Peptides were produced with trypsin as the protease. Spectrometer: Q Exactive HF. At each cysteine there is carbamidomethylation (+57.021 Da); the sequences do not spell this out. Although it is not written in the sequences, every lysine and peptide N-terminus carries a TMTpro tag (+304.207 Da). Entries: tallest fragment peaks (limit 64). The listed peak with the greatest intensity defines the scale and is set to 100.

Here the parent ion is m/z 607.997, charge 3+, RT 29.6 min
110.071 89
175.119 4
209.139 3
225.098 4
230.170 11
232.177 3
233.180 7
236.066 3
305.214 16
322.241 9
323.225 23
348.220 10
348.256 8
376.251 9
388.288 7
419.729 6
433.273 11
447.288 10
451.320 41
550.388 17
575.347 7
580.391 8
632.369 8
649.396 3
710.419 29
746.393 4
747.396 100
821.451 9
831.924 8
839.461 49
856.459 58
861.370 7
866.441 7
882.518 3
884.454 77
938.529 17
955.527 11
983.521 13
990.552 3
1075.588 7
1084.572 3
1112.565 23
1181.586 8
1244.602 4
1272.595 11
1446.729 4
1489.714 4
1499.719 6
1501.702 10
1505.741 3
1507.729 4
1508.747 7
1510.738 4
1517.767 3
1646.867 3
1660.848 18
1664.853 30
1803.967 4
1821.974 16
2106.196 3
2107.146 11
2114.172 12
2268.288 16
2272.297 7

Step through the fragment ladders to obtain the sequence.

For the precursor at m/z 607.997 in charge state 3+, the neutral mass is 1820.969 Da.

y ions read from the C-terminal end; the starting point is water plus a proton (19.018):
y1 451.320: +432.302 = K(+304.21)
y2 550.388: +99.068 = V
y3 710.419: +160.031 = C(+57.02)
y4 839.461: +129.042 = E
y5 938.529: +99.068 = V
y6 1075.588: +137.059 = H
y(n) 1446.729: +371.141 = a stretch of undetermined residues
Delta (MH+ - last y): 375.25 = A with the terminal +304.21

From the N-terminus, the b series, with one proton (1.007) as its origin:
b1 376.251: +375.244 = A with the terminal +304.21
b2 447.288: +71.037 = A
b3 575.347: +128.059 = Q
b4 632.369: +57.022 = G
b5 747.396: +115.027 = D
b6 884.454: +137.058 = H
b7 983.521: +99.067 = V
b8 1112.565: +129.044 = E
b9 1272.595: +160.030 = C(+57.02)
Gap from the last b ion to MH+ - H2O: 531.37 = possibly K(+304.21) + V (order not shown)

The matched sequence, AAQGDHVECVK, has a theoretical mass of 1820.970 Da.

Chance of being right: 99%
Assigned peaks: y1 = 451.320 | y2 = 550.388 | y3 = 710.419 | y4 = 839.461 | y5 = 938.529 | y6 = 1075.588 | y10 = 1446.729 | b1 = 376.251 | b2 = 447.288 | b3 = 575.347 | b4 = 632.369 | b5 = 747.396 | b6 = 884.454 | b7 = 983.521 | b8 = 1112.565 | b9 = 1272.595 | y4-H2O = 821.451 | b6-H2O = 866.441 | a1 = 348.256 | a6 = 856.459 | a7 = 955.527 | a8 = 1084.572 | a9 = 1244.602 | p = 1821.974 | immonium H = 110.071 | cleaved tag = 305.214